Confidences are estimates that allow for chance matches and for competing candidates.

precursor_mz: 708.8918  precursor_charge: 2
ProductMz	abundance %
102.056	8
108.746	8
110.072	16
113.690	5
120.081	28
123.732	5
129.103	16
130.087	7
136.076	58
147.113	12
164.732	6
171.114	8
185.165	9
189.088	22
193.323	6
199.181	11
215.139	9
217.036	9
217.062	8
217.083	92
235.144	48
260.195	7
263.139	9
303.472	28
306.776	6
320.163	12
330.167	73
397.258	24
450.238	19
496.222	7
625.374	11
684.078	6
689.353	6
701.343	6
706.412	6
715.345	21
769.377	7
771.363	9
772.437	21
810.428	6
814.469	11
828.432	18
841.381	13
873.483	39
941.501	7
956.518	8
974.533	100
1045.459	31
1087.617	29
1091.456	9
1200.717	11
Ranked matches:
1. SELITTFLDHIK - 99%
PTMs: none
Mass error: +2.1 ppm
Intensity explained: 55%
Backbone bonds with an ion: 9 of 11
Source protein: Cullin-2 (Cul2, Q9V9R2)
Position in protein: 322-333
Precursor neutral mass: 1415.769 Da
Order not shown by the fragments: S1-E2, L8-D9
Peak identities:
y1	147.113
y2	260.195
y3	397.258
y5	625.374
y6	772.437
y7	873.483
y8	974.533
y9	1087.617
b2	217.083
b3	330.167
y1-18	129.103
y1-17	130.087
y8-18	956.518
a2	189.088
internal-IT	215.139
imm. E	102.056
imm. H	110.072
imm. F	120.081

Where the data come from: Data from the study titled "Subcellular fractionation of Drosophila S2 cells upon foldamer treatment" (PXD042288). This one is from Drosophila melanogaster. Conditions of this sample: material: cultured cells; medium: Schneider's Drosophila medium; time: 48 h. The protein sample was treated with trypsin for digestion. Acquired on Q Exactive HF with HCD.